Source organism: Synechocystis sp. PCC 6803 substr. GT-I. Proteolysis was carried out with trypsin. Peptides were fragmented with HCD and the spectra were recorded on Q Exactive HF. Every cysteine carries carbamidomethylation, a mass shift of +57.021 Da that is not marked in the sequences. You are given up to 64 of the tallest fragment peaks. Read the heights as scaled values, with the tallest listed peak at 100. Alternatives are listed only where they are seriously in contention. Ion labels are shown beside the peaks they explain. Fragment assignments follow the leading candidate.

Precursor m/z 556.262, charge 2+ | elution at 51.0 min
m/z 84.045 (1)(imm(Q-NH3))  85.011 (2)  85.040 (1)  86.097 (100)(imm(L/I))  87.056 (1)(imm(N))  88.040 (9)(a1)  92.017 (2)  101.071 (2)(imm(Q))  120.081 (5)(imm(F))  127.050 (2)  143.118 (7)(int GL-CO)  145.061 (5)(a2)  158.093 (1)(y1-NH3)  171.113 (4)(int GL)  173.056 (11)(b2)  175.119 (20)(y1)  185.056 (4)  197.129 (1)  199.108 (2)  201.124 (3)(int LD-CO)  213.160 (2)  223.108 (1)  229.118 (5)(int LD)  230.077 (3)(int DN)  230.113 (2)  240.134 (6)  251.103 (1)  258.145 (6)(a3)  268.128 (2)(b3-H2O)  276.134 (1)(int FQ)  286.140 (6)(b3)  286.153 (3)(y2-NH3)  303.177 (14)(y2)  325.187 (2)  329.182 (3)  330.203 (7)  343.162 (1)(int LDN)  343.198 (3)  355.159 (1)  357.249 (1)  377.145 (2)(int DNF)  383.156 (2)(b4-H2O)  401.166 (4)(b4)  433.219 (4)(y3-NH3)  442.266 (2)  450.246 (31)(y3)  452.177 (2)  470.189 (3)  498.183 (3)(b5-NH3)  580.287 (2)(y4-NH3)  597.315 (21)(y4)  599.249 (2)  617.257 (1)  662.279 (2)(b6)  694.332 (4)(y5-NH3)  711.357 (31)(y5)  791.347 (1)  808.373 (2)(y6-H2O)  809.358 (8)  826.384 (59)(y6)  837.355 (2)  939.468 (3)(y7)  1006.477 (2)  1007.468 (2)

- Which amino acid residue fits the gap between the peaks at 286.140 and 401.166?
  The interval measures 115.026 and matches aspartate (D), residue mass 115.027.

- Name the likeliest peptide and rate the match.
  DGLDNFFQR
How sure: near certain, 99%

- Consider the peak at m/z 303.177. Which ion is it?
  The peak at m/z 303.177 is y2: the last 2 residues (QR), charge 1+.

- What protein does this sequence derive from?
  Slr0645 protein (slr0645, Q55727), residues 97 to 105.

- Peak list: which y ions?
  y1, y2, y3, y4, y5, y6 and y7.

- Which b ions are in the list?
  b2, b3, b4 and b6.